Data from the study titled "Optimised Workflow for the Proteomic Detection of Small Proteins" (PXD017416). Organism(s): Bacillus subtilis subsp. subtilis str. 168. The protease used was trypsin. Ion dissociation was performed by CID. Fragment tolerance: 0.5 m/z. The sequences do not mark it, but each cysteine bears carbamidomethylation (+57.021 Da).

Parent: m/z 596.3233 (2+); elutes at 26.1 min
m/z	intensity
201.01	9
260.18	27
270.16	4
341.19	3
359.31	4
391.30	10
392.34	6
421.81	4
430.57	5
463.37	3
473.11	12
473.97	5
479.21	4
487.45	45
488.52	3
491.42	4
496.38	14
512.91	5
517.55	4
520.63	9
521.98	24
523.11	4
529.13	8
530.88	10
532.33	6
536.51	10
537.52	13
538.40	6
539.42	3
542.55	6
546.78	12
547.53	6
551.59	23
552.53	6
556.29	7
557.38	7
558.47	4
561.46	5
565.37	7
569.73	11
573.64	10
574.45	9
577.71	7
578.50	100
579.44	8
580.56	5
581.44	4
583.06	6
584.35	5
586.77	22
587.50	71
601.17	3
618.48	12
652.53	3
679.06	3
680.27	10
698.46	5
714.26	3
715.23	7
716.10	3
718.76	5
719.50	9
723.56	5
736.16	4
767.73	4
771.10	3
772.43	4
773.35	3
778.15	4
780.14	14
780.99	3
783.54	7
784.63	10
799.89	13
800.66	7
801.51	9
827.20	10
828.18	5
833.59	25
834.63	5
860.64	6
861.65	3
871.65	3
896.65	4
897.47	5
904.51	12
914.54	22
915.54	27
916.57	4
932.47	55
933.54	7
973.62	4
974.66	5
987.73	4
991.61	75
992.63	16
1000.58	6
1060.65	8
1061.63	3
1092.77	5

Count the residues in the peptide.
It contains 12 residues.

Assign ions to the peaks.
991.61 is y10; 587.50 is prec-H2O++; 932.47 is b10; 487.45 is y10-H2O++ or y4-NH3; 260.18 is y2 or a3; 915.54 is b10-NH3; 833.59 is y8; 914.54 is b10-H2O; 992.63 is y10 M+1; 496.38 is y10++; 904.51 is y9; 618.48 is y6; 473.11 is b5; 546.78 is y11++; 391.30 is y3; 530.88 is b11++; 801.51 is b9; 719.50 is y7; 201.01 is b2; 1060.65 is b11; 556.29 is b6-H2O; 933.54 is b10 M+1; 834.63 is y8 M+1; 473.97 is b5 M+1; 561.46 is y5; 359.31 is b4; 916.57 is b10-NH3 M+1; 973.62 is y10-H2O; 270.16 is b3-H2O; 341.19 is b4-H2O; 1061.63 is b11 M+1

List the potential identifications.
VTSANTGGIMKI
Probability correct: 0.99